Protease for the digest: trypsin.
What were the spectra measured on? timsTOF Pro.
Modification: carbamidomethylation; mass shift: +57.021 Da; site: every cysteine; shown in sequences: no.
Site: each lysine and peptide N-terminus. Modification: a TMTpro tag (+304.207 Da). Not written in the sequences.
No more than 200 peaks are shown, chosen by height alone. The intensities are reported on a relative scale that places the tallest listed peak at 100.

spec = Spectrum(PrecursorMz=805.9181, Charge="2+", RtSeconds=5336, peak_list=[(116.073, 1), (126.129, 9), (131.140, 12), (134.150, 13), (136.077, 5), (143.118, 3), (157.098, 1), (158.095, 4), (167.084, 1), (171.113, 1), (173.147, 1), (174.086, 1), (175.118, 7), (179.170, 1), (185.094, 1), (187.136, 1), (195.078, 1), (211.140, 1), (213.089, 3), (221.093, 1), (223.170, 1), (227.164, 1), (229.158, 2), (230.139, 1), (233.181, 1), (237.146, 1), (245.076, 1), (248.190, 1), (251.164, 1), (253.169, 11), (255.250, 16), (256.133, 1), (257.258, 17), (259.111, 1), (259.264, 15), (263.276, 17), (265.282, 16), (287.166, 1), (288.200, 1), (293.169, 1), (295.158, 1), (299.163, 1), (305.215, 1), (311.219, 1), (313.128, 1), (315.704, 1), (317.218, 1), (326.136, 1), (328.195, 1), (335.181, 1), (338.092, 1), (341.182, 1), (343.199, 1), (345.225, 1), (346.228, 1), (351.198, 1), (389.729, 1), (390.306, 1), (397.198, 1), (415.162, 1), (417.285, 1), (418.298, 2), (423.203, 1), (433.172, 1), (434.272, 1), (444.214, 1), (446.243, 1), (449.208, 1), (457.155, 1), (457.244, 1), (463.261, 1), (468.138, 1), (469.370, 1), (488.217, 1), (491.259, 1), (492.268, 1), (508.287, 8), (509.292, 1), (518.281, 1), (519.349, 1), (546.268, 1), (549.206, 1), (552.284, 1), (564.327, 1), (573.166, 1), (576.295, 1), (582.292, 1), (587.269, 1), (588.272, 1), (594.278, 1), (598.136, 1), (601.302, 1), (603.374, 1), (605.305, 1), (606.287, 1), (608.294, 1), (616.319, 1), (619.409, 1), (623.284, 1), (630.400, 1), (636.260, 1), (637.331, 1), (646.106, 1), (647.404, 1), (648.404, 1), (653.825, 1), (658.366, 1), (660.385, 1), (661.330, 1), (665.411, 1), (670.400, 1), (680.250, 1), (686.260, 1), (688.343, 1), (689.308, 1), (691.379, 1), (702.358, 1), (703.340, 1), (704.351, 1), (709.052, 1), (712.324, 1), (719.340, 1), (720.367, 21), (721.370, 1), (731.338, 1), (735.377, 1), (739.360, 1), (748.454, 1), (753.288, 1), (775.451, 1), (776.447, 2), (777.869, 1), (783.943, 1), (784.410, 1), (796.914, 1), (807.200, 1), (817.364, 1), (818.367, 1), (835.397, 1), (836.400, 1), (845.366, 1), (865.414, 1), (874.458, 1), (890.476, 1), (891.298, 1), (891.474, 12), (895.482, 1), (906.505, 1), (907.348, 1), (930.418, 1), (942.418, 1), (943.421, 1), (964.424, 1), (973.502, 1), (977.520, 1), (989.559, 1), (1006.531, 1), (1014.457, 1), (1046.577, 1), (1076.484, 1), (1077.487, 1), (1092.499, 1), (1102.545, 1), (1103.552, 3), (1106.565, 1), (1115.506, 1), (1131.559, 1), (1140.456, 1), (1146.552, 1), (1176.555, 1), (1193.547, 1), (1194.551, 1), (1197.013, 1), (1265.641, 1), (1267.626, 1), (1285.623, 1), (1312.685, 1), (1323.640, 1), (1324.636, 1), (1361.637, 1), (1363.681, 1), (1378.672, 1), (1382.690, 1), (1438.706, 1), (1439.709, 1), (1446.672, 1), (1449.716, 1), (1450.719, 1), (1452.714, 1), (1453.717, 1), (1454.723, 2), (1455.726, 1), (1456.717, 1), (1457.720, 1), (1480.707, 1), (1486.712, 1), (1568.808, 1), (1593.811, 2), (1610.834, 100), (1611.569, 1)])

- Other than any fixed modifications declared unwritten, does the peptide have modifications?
  No, none.

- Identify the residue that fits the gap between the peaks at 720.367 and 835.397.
  The gap is 115.030, which matches aspartate (D), residue mass 115.027.

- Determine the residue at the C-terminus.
  The residue is arginine (R).

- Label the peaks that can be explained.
  126.129: reporter ion | 131.140: reporter ion | 134.150: reporter ion | 136.077: Y immonium | 158.095: y1-NH3 | 175.118: y1 | 288.200: y2 | 305.215: intact tag | 328.195: y3-NH3 | 345.225: y3 | 390.306: a1 | 418.298: b1 | 433.172: int. PDYG | 457.155: int. EDPD | 491.259: y4-NH3 | 508.287: y4 | 509.292: y4 iso1 | 519.349: b2 | 605.305: y5-H2O | 606.287: y5-NH3 | 619.409: a3 | 647.404: b3 | 648.404: b3 iso1 | 702.358: y6-H2O | 703.340: y6-NH3 | 720.367: y6 | 721.370: y6 iso1 | 748.454: a4 | 776.447: b4 | 796.914: p-H2O^2 | 835.397: y7 | 836.400: y7 iso1 | 891.474: b5 | 1092.499: y9 | 1103.552: b7 | 1193.547: y10 | 1323.640: b9 | 1324.636: b9 iso1 | 1610.834: p

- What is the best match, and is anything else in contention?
  LTQEDPDYGLR (99%)

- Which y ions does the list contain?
  y1, y2, y3, y4, y6, y7, y9 and y10.